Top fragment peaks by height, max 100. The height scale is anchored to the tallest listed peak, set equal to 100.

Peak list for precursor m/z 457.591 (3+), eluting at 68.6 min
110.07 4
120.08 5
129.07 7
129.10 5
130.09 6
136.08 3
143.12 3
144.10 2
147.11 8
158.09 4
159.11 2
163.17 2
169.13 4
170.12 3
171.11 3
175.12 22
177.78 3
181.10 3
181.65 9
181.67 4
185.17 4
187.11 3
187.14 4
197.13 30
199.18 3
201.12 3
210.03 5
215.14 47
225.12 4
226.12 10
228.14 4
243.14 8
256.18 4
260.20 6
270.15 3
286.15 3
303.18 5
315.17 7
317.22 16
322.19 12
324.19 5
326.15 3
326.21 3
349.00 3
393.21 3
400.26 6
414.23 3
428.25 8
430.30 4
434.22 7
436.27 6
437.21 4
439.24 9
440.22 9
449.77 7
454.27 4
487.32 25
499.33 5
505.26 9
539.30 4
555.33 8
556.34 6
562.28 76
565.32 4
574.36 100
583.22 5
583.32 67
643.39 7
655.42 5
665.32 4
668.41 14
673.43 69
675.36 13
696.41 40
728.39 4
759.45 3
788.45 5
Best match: RVPTELIGAMQR
Match confidence: 0.99
Theoretical neutral mass: 1369.7500 Da; Explained intensity: 35%; Bond coverage: 9 of 11; Protein: Glutamate--cysteine ligase EgtA (egtA, P9WPK7)
Interpreted peaks:
* 120.08 = b2-NH3++
* 158.09 = y1-NH3
* 175.12 = y1
* 256.18 = b2
* 286.15 = y2-NH3
* 303.18 = y2
* 434.22 = y3
* 436.27 = b4-H2O
* 454.27 = b4
* 505.26 = y4
* 555.33 = a5
* 562.28 = y5
* 565.32 = b5-H2O
* 583.32 = b5
* 668.41 = a6
* 675.36 = y6
* 696.41 = b6
* 788.45 = y7
Likely co-fragmented peptide: EIVSGLGLK [z=2] - y1 147.11, b2 243.14, y2 260.20, y3 317.22, y4 430.30, y5 487.32, y6 574.36, y7 673.43

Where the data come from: Sample from Mycobacterium tuberculosis H37Rv. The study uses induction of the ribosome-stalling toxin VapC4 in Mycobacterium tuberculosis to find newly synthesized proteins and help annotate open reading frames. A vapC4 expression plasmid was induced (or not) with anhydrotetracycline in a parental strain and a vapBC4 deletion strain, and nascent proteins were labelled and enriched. Digestion of the proteins employed trypsin. Instrument of acquisition: Orbitrap Eclipse.